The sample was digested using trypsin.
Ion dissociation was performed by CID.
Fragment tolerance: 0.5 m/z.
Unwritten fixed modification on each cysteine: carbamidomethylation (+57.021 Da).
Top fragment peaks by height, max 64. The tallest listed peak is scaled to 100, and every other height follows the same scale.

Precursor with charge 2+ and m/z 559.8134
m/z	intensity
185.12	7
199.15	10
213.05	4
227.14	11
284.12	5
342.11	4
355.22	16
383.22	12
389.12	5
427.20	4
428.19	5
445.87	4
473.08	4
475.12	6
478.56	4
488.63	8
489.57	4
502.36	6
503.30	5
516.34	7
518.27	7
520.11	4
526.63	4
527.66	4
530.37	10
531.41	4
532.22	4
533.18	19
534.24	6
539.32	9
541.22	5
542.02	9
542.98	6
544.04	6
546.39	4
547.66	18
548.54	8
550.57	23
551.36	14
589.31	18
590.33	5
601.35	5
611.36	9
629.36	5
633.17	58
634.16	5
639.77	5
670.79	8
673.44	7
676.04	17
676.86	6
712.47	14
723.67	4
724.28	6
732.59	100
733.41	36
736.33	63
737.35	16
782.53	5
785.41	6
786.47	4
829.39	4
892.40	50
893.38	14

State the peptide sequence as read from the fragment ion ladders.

At charge 2+, a precursor m/z of 559.8134 gives a neutral mass of 1117.612 Da.

Start at 19.018 (water plus a proton) and follow the y series from the C-terminus:
y? 389.12: +370.10 = an unread stretch
y? 518.27: +129.15 = E
y? 589.31: +71.04 = A
y? 736.33: +147.02 = F
y? 892.40: +156.07 = a gap that may be R, or G + V (this step gives no order)
MH+ minus the last y ion: 226.22 = a gap that may be E + P, or L/I + L/I (this step gives no order)

Start at 1.007 (a proton) and follow the b series from the N-terminus:
b2 227.14: +226.13 = a gap that may be E + P, or L/I + L/I (this step gives no order)
b3 284.12: +56.98 = G
b4 383.22: +99.10 = V
b5 530.37: +147.15 = F
b6 601.35: +70.98 = A
b8 829.39: +228.04 = a gap that may be D + L/I, or E + V, or M + P, or N + N (this step gives no order)
Between the last b ion and the whole peptide (MH+ - H2O): 271.22 = a gap that may be D + R (this step gives no order)

The complement of y 389.12 lies 98.88 from b 829.39: V

Together the steps give {226.13}GVFAEV{271.22}, with each open stretch written as its mass.

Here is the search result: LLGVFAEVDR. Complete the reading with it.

The gap of 226.13 is LL, calculated 226.168.
The gap of 271.22 is DR, calculated 271.128.
Total: 1117.613 Da calculated, 1117.612 Da from the precursor.

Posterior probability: 99%
Peak identities: 389.12 y3 | 518.27 y4 | 589.31 y5 | 736.33 y6 | 892.40 y8 | 227.14 b2 | 284.12 b3 | 383.22 b4 | 530.37 b5 | 601.35 b6 | 829.39 b8 | 712.47 b7-H2O | 199.15 a2 | 355.22 a4 | 531.41 b5 iso1 | 590.33 y5 iso1 | 737.35 y6 iso1 | 893.38 y8 iso1